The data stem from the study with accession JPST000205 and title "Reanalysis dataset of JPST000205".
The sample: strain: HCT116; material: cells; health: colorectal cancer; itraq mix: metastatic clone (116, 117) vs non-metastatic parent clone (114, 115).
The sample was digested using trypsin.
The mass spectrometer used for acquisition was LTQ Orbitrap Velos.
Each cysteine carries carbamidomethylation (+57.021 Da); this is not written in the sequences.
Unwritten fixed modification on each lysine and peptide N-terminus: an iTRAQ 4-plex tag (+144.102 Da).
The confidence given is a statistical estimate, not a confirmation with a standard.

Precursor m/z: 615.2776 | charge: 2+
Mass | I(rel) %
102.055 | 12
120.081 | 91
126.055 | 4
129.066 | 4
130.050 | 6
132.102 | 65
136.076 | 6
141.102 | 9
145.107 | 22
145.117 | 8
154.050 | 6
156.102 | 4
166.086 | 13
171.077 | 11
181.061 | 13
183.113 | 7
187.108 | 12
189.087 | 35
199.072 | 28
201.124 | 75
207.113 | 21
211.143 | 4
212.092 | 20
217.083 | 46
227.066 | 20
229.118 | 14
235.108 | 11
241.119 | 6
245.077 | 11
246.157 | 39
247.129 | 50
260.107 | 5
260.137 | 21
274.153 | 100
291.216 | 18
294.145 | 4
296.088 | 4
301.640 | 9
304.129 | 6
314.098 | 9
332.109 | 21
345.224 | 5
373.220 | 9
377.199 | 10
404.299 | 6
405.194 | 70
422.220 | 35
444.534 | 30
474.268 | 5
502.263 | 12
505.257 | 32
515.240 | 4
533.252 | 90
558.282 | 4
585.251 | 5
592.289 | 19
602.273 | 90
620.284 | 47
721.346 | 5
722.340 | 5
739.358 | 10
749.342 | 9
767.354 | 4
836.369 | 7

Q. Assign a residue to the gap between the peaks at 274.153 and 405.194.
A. gap=131.041; residue=methionine (M); residue mass=131.040

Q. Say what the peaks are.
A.
y1 +I	132.102
y2 +D	247.129
b1 +E	274.153
b2 +M	405.194
b3 +Q	533.252
b4 +S	620.284
b5 +F	767.354
y2-H2O	229.118
b3-H2O	515.240
b4-H2O	602.273
b5-H2O	749.342
b6-H2O	836.369
a1	246.157
a2	377.199
a3	505.257
a4	592.289
a5	739.358
internal SE-CO	189.087
internal SE-H2O	199.072
internal SF-CO	207.113
internal SE	217.083
internal ED-H2O	227.066
internal SF	235.108
internal ED	245.077
internal MQ	260.107
internal SED-H2O	314.098
internal SED	332.109
immonium E	102.055
immonium F	120.081

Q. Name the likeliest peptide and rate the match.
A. EMQSFSEDI (0.99)

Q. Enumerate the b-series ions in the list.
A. b1, b2, b3, b4 and b5.

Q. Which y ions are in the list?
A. y1 and y2.

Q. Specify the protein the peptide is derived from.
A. F-box only protein 33 (FBXO33, Q7Z6M2), residues 547 to 555.

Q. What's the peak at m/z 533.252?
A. The identity of the m/z 533.252 peak is b3: the first 3 residues (EMQ), charge 1+.